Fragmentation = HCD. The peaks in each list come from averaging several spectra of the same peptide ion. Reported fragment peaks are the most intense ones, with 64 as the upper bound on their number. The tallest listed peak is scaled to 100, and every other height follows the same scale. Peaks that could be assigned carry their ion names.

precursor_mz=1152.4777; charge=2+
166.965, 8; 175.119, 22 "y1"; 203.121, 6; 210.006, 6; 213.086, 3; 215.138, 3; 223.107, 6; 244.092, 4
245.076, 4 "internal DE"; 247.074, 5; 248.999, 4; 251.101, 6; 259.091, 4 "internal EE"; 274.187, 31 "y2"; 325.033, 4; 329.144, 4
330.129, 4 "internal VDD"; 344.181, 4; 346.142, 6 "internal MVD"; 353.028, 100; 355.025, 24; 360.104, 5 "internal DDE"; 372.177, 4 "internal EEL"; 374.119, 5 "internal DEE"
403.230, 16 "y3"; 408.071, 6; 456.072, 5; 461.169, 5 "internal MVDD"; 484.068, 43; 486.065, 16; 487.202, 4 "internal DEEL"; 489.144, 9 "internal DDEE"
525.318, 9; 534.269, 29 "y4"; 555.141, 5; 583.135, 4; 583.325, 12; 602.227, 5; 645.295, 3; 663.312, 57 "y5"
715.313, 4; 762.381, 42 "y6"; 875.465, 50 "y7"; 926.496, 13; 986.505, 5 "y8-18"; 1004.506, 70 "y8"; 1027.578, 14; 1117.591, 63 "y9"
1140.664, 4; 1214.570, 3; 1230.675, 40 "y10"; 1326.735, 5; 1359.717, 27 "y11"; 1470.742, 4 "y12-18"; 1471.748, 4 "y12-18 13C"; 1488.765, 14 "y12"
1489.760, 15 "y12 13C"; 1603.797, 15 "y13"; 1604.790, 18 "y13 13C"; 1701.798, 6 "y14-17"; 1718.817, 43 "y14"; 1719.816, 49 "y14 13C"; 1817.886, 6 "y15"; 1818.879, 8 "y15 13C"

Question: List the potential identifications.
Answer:
1. C[Carbamidomethyl]D[Phospho]MVDDEELLELVEMEVR	confident

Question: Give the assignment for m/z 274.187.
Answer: The ion y2 gives the peak at m/z 274.187; it corresponds to the last 2 residues (VR), charge 1+.

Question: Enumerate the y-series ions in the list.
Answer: y1, y2, y3, y4, y5, y6, y7, y8, y9, y10, y11, y12, y13, y14 and y15.

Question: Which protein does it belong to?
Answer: Elongation factor Tu 2 (tufB, P0CE48), residues 138 to 155 (other genes whose proteins hold it: 1).